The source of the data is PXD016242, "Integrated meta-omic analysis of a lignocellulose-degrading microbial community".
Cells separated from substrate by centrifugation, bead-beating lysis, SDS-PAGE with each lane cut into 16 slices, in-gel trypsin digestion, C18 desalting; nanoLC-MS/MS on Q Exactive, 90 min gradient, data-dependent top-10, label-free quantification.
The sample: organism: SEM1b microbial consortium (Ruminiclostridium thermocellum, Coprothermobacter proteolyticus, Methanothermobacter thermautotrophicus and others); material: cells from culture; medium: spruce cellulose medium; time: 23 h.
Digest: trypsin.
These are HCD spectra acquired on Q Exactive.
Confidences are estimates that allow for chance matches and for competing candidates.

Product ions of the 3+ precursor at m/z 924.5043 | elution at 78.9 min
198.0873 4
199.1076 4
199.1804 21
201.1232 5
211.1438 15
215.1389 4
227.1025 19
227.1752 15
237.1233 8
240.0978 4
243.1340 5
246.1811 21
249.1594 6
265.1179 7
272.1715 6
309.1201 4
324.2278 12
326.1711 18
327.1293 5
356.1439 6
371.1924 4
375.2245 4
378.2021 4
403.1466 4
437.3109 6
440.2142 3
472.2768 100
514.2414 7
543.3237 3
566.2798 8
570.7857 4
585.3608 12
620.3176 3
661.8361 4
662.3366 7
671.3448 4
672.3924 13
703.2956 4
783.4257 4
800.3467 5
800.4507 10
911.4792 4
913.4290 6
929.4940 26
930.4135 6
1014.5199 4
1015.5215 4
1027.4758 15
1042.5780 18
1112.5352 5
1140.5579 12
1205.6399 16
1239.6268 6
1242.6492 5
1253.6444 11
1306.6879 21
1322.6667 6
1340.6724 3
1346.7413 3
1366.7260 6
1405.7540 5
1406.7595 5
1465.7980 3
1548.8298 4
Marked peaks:
y2	246.18
y3	375.22
y4	472.28
y5	585.36
y6	672.39
y7	800.45
y8	929.49
y9	1042.58
y10	1205.64
y11	1306.69
y12	1405.75
b2	227.18
b3	324.23
b4	437.31
b12	1253.64
b13	1366.73
b14	1465.80
y7-NH3	783.43
y8-H2O	911.48
b15-H2O	1548.83
a2	199.18
int. PE-CO	199.11
int. VT	201.12
int. IP	211.14
int. IE-CO	215.14
int. PE	227.10
int. TY-CO	237.12
int. IE	243.13
int. TY	265.12
int. PEV	326.17
int. PEE	356.14
int. IEQ	371.19
int. TYI	378.20
int. PLPEE	566.28
int. PEESM(ox)L	703.30
y12 iso1	1406.76
Peptide matches: {"LIPLPEESM(ox)LGGLVTYIEQSLPEVK": "confident, 99%"}
Mods: oxidation on M9; Molecular formula: C126H207N27O40S; Intensity explained: 75%; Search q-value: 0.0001; Order not fixed by the main ion series: P5-G12, V24-K25